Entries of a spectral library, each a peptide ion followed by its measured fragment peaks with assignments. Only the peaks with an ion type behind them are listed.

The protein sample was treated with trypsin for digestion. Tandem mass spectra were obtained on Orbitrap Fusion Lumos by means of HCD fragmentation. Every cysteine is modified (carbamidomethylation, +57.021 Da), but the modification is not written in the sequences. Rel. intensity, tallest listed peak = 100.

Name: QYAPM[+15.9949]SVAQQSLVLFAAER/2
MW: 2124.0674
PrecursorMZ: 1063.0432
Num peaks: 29
120.081 13 immonium F
136.076 11 immonium Y
175.119 35 y1
245.096 42 int. PM[+15.9949]
264.134 18 a2
292.130 22 b2
314.116 17 int. PM[+15.9949]S-H2O
332.127 20 int. PM[+15.9949]S
345.156 15 b3-H2O
363.167 28 b3
375.200 14 y3
431.200 16 int. PM[+15.9949]SV
446.235 24 y4
502.235 19 int. PM[+15.9949]SVA
593.306 31 y5
706.389 38 y6
805.464 20 y7
873.455 10 y16-NH3²⁺
881.967 28 y16²⁺
882.465 38 y16²⁺ isotope
1005.578 46 y9
1133.634 48 y10
1261.696 46 y11
1315.705 13 y12-NH3
1332.733 100 y12
1431.802 15 y13
1518.824 39 y14
1698.926 37 y16-CH4SO
1762.909 20 y16
Posterior probability: 0.99